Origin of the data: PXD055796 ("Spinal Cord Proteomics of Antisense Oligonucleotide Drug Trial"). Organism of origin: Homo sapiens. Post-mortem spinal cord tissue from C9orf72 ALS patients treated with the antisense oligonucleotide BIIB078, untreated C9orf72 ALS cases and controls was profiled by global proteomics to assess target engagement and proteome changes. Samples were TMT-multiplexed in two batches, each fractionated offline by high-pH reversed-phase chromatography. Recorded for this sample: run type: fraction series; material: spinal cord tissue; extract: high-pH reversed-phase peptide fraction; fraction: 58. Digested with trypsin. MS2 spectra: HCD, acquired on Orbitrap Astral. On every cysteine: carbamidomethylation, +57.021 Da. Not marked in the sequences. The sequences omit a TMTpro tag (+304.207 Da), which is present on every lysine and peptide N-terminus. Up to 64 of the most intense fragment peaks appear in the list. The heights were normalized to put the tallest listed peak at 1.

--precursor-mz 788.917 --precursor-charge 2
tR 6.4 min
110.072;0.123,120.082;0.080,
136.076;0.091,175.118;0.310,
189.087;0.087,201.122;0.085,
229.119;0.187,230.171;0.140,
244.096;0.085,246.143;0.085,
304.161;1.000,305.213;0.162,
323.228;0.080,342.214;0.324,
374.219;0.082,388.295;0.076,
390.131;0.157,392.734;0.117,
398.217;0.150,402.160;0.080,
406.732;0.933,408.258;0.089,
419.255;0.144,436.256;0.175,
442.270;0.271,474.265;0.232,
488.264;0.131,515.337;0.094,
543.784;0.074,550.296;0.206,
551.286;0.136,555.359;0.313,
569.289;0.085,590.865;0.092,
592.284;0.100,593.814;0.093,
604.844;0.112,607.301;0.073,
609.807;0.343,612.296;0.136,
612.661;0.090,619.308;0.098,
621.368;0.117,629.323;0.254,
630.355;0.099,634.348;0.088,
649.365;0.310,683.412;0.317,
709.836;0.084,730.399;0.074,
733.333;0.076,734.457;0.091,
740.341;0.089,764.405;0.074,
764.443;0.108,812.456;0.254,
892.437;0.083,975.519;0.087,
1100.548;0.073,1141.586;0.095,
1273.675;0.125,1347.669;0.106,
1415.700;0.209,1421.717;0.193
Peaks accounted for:
y1 +R 175.118
y2 +E 304.161
y5 +PID 629.323
y10 1141.586
b1 +M 436.256
b2 +N 550.296
b3 +V 649.365
b9 1273.675
y3-NH3 402.160
y5-NH3 612.296
a1 408.258
a3 621.368
intact tag 305.213
Peptide matches: {"MNVIGEPIDER": 0.99}
Modifications: only the fixed ones | Chemical formula: C61[13C]7H114N16[15N]2O22S | Share of listed intensity explained: 29% | Bonds covered: 6 of 10 | Protein: ATP synthase F(1) complex subunit beta, mitochondrial (ATP5F1B, P06576) | Position in protein: 145-155